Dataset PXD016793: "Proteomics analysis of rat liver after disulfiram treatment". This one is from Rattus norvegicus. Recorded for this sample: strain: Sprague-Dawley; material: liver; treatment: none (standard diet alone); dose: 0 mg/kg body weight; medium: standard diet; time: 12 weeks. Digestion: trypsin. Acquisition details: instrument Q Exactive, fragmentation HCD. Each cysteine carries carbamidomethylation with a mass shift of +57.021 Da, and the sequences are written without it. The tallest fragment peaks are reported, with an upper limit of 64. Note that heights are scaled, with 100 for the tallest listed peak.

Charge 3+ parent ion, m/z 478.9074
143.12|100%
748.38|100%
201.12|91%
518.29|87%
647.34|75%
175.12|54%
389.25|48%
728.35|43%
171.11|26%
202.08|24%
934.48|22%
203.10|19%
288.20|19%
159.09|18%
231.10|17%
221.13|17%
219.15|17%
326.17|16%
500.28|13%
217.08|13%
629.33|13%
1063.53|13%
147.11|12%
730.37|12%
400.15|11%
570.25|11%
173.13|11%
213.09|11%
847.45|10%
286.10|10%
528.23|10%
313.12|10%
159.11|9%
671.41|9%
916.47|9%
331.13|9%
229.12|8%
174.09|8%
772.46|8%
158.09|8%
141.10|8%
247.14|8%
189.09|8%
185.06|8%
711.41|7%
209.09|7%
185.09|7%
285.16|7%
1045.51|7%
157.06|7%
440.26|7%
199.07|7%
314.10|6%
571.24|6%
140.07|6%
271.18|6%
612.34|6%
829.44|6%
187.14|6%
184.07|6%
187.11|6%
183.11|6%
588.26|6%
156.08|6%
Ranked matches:
* GLNSESVTEETLR (confidence 99%)
Mods: none; Chemical formula: C58H99N17O25; Calculated monoisotopic mass: 1433.6998 Da; Mass error: +0.4 ppm; Matched intensity: 77%; Bond coverage: 11 of 12; Species: Rattus norvegicus; Order taken from the database: G1-L2
Peak labels:
143.12,a2
158.09,y1-NH3
159.11,int SV-CO
171.11,b2
173.13,int VT-CO
174.09,int NS-CO
175.12,y1
183.11,int VT-H2O
184.07,int NS-H2O
187.11,int SV
189.09,int SE-CO
199.07,int SE-H2O
201.12,int VT
202.08,int NS
203.10,int TE-CO
213.09,int TE-H2O
217.08,int SE
231.10,int TE
271.18,y2-NH3
285.16,b3
288.20,y2
313.12,int NSE-H2O
331.13,int NSE
389.25,y3
500.28,y4-H2O
518.29,y4
570.25,b6-H2O
588.26,b6
629.33,y5-H2O
647.34,y5
730.37,y6-H2O
748.38,y6
829.44,y7-H2O
847.45,y7
916.47,y8-H2O
934.48,y8
1045.51,y9-H2O
1063.53,y9